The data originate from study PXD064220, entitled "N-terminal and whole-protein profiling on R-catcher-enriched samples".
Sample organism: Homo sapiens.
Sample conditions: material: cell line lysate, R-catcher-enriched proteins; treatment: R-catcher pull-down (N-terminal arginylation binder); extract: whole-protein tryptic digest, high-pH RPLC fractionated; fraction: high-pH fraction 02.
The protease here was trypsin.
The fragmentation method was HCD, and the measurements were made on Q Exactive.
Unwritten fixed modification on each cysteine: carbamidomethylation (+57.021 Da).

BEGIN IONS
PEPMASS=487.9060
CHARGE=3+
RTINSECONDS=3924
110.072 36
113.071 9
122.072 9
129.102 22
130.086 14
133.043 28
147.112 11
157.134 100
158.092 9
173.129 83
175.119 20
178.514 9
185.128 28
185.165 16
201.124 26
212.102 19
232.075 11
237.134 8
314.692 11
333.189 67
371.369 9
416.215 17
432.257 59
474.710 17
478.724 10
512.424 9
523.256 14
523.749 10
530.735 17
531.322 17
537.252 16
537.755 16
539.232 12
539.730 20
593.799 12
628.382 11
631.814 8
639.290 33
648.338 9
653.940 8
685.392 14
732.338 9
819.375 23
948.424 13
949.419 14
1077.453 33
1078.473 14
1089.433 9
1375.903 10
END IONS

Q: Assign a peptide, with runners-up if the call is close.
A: ALSIEESCRPGDK
Estimated confidence: 0.99

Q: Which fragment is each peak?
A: 147.112 [y1]; 416.215 [y4]; 732.338 [y6]; 819.375 [y7]; 948.424 [y8]; 474.710 [y8^2+]; 1077.453 [y9]; 539.232 [y9^2+]; 639.290 [y11^2+]; 185.128 [b2]; 523.749 [b9^2+]; 129.102 [y1-H2O]; 130.086 [y1-NH3]; 157.134 [a2]; 133.043 [Imm-C(cam)]; 949.419 [y8 13C]; 1078.473 [y9 13C]

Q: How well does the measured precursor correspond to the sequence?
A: Error +2.2 ppm vs. calculated m/z 487.9049.